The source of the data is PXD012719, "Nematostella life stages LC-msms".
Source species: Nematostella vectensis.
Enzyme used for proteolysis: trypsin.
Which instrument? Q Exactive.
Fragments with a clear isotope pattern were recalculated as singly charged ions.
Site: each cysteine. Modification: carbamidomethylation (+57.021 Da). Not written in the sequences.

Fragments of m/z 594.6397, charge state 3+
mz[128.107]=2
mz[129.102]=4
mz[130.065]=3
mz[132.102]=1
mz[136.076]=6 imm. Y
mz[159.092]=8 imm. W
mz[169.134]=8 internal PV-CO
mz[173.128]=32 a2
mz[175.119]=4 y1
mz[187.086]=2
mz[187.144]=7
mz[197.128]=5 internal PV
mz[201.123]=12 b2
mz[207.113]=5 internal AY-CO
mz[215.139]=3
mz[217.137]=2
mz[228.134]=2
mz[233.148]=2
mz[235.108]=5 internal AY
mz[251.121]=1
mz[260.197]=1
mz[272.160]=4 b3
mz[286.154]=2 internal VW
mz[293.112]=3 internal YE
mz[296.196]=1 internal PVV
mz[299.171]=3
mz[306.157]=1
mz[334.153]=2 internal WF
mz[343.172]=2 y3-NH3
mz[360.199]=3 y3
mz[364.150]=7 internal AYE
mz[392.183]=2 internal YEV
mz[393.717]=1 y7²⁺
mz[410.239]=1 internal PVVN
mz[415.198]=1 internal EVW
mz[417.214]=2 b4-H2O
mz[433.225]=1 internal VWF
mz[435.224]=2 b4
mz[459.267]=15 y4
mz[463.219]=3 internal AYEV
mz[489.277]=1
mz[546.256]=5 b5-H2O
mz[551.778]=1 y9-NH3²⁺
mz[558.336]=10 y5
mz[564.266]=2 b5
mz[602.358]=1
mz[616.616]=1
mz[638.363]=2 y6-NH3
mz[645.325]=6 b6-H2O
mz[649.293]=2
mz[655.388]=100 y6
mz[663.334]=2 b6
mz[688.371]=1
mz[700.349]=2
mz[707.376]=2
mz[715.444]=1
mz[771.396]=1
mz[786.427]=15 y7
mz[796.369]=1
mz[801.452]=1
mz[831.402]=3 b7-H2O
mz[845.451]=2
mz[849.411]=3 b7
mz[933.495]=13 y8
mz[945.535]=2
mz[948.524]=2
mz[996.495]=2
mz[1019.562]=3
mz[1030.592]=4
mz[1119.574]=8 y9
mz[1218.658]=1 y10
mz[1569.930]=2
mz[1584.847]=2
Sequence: SIAYEVWFMPVVNAR (near certain)
Molecular formula: C84H124N20O21S; Calculated monoisotopic mass: 1780.8971 Da; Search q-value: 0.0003; From protein: Uncharacterized protein (NEMVEDRAFT_v1g243880, A7SA31); Observed mass: 1780.897 Da; Order taken from the database: S1-I2, N13-A14